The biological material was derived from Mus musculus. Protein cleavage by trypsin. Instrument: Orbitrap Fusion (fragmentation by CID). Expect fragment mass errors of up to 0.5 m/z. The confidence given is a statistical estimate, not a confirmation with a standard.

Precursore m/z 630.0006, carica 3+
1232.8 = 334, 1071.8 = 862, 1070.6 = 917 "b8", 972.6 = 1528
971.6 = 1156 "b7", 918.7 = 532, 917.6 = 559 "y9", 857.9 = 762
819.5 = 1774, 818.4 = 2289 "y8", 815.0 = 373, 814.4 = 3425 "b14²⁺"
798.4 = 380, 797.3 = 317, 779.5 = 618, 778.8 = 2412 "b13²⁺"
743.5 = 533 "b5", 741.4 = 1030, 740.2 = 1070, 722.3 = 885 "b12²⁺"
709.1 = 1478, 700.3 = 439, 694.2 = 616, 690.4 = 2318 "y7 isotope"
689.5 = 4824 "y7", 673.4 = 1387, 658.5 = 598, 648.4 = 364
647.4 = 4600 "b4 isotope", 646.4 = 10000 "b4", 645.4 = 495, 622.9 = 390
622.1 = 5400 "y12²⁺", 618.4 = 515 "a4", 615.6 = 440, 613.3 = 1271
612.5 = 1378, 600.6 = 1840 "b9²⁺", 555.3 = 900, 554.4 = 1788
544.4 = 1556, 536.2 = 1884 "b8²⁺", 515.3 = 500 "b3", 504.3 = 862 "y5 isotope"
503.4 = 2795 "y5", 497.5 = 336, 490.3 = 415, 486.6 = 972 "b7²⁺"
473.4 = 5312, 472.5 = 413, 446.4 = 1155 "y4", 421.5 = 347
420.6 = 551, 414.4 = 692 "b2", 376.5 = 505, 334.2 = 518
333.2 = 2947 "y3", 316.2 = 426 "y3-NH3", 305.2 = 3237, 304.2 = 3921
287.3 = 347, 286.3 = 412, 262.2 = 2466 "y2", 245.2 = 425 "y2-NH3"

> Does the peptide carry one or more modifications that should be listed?
Yes, the peptide carries a TMT 6/10/11-plex tag on the N-terminus.

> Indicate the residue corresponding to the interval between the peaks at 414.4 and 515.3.
The separation is 100.9, consistent with threonine (T) at residue mass 101.0.

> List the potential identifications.
(tmt)-LATMPPMVEGEGLASR [confident]

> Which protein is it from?
Ankyrin-2 (Ank2, Q8C8R3), residues 1014 to 1029.